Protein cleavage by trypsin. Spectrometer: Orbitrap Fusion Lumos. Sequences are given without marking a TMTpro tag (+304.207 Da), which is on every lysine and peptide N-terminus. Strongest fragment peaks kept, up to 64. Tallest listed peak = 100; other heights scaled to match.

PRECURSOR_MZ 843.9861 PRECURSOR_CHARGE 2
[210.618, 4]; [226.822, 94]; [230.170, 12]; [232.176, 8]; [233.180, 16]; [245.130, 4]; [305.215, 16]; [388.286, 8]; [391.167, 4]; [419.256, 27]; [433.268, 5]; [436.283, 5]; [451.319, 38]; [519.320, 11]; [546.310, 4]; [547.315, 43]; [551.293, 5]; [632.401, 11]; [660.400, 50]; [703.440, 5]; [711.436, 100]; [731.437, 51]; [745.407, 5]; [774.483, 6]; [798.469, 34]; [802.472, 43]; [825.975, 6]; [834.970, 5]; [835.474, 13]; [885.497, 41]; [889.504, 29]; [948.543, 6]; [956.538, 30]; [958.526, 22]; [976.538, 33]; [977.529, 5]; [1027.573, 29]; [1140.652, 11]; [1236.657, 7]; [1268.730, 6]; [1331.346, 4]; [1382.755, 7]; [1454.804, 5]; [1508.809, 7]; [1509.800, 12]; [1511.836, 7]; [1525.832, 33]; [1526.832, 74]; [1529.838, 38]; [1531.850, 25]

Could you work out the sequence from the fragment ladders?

With m/z 843.9861 and charge 2+, the precursor has a neutral mass of 1685.958 Da.

y ladder as read from the C-terminus, with water plus a proton (19.018) as the base:
y1 451.319: +432.301 = K(+304.21)
y3 711.436: +260.117 = tentatively L/I + M(+15.99), or P + Y, order unknown
y4 798.469: +87.033 = S
y5 885.497: +87.028 = S
y6 956.538: +71.041 = A
y7 1027.573: +71.035 = A
y8 1140.652: +113.079 = L/I
y9 1268.730: +128.078 = Q
From the final y ion to the whole peptide (MH+): 418.23 = N with the terminal +304.21

Take a proton (1.007) as the start and read the b series from the N-terminus:
b1 419.256: +418.249 = N with the terminal +304.21
b2 547.315: +128.059 = Q
b3 660.400: +113.085 = L/I
b4 731.437: +71.037 = A
b5 802.472: +71.035 = A
b6 889.504: +87.032 = S
b7 976.538: +87.034 = S
b9 1236.657: +260.119 = tentatively L/I + M(+15.99), or P + Y, order unknown
Step from the final b ion to the whole peptide (MH+ - H2O): 432.30 = K(+304.21)

Reading, N- to C-terminus: NQLAASS<260.119>K (unresolved stretches are given as masses). L = Leu or Ile.

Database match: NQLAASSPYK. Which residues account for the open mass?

- PY: calculated 260.116, observed 260.119
Total: 1685.960 Da calculated, 1685.958 Da from the precursor.

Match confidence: near certain
Assignments:
305.22 tag ion
419.26 b1
451.32 y1
519.32 a2
547.32 b2
632.40 a3
660.40 b3
703.44 a4
711.44 y3
731.44 b4
774.48 a5
798.47 y4
802.47 b5
834.97 parent-H2O²⁺
835.47 parent-NH3²⁺
885.50 y5
889.50 b6
948.54 a7
956.54 y6
958.53 b7-H2O
976.54 b7
1027.57 y7
1140.65 y8
1236.66 b9
1268.73 y9